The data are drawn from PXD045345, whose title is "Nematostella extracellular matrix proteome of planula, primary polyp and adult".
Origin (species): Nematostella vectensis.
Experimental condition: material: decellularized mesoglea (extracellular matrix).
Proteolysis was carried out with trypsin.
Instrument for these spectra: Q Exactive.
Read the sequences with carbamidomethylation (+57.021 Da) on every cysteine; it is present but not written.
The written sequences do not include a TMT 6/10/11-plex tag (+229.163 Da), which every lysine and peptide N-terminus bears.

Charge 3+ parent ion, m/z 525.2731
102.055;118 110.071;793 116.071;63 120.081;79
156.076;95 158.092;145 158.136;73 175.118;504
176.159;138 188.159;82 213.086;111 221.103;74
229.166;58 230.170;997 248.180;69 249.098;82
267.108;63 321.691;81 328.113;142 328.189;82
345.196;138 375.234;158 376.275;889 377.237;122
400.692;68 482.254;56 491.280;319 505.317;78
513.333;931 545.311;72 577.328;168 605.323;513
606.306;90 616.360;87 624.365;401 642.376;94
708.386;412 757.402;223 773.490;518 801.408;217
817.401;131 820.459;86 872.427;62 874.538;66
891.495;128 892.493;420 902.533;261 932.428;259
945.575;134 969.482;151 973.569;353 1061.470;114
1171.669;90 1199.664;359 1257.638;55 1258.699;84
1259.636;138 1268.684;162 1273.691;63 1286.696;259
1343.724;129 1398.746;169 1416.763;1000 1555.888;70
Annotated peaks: {"Imm-E": 102.055, "Imm-H": 110.071, "Imm-F": 120.081, "cleaved tag": 230.170, "y3++": 321.691, "PDD internal": 328.113, "y1": 376.275, "b1": 377.237, "b2": 491.280, "y2": 513.333, "a3": 577.328, "b3": 605.323, "y3-H2O": 624.365, "y3": 642.376, "y4": 757.402, "b5": 817.401, "y5": 872.427, "b6": 932.428, "y6": 969.482, "b7": 1061.470}
Interpretation: FNNPDDEHK
Assignment confidence: secure
Modified residues: only the fixed ones
Mass error: +2.3 ppm
Backbone bonds with an ion: 8 of 8
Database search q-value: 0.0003
Organism: Nematostella vectensis
Observed mass: 1572.797 Da